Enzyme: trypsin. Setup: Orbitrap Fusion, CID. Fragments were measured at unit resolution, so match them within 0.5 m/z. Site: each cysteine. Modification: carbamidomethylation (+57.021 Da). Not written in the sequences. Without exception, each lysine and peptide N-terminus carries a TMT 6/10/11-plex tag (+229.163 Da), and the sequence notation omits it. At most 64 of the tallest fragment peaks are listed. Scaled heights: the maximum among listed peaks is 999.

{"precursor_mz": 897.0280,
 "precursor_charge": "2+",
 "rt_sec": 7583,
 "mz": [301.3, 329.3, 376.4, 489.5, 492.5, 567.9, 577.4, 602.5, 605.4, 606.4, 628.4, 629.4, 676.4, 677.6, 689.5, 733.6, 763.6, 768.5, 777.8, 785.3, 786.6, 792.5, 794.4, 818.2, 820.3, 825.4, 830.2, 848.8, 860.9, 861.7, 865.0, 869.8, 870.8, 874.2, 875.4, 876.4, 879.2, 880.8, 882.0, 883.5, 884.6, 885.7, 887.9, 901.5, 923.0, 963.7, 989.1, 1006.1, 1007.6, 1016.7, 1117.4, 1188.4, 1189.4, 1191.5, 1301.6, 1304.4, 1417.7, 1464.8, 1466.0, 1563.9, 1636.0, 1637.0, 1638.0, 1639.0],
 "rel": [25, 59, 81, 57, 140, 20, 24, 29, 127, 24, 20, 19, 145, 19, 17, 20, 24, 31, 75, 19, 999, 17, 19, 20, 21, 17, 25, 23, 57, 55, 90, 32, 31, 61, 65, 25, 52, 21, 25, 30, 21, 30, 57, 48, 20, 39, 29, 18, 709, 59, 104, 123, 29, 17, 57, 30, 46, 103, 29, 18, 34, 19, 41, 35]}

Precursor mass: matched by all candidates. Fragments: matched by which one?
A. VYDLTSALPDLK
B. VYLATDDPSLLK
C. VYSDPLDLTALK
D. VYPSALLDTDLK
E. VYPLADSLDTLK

Select B (VYLATDDPSLLK). Matched b and y ions per candidate: 10 for A, 20 for B, 8 for C, 14 for D and 10 for E.

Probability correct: 0.99
Fragment ions: a1 at 301.3, b1 at 329.3, y1 at 376.4, y2 at 489.5, b2 at 492.5, a3 at 577.4, y3 at 602.5, b3 at 605.4, b3+i at 606.4, b4 at 676.4, y4 at 689.5, y5-H2O at 768.5, y5 at 786.6, y6-H2O at 883.5, y6 at 901.5, b7 at 1007.6, y7 at 1016.7, y8 at 1117.4, y9 at 1188.4, y9+i at 1189.4, b11 at 1417.7, y11 at 1464.8, y11+i at 1466.0